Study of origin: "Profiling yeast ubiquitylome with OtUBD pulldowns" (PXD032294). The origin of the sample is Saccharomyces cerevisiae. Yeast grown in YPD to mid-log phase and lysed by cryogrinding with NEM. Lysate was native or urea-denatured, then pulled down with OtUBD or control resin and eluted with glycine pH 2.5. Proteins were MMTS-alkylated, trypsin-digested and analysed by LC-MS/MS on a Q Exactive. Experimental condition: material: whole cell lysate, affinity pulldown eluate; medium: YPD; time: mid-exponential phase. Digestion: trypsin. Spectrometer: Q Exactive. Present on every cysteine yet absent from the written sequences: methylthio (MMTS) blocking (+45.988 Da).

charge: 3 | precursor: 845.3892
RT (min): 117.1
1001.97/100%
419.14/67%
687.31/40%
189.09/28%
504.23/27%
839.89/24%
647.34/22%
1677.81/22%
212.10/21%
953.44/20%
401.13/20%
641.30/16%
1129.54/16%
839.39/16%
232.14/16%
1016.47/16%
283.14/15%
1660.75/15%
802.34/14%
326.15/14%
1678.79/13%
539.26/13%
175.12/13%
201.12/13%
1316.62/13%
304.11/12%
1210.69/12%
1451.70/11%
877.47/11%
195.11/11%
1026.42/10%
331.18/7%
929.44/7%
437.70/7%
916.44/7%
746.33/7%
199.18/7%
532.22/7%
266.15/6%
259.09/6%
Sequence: STDDIPPMPEGHQLTIDYYEGR (confident, 99%)
Modified residues: none; Formula: C110H164N28O39S; Calculated monoisotopic mass: 2533.1431 Da; Explained intensity: 70%; Protein's organism: Saccharomyces cerevisiae; Measured neutral mass: 2533.146 Da; Order taken from the database: S1-T2, P7-M8, P9-E10, G11-Q13, T15-I16, Y18-E20
Fragment annotation: 175.12 is y1, 232.14 is y2, 687.31 is y5, 802.34 is y6, 1016.47 is y8, 1129.54 is y9, 1451.70 is y12, 1677.81 is y14, 839.39 is y14²⁺, 953.44 is y16²⁺, 1001.97 is y17²⁺, 189.09 is b2, 304.11 is b3, 419.14 is b4, 532.22 is b5, 1660.75 is y14-NH3, 401.13 is b4-H2O, 504.23 is a5, 195.11 is int. PP, 326.15 is int. PPM, 839.89 is y14²⁺ M+1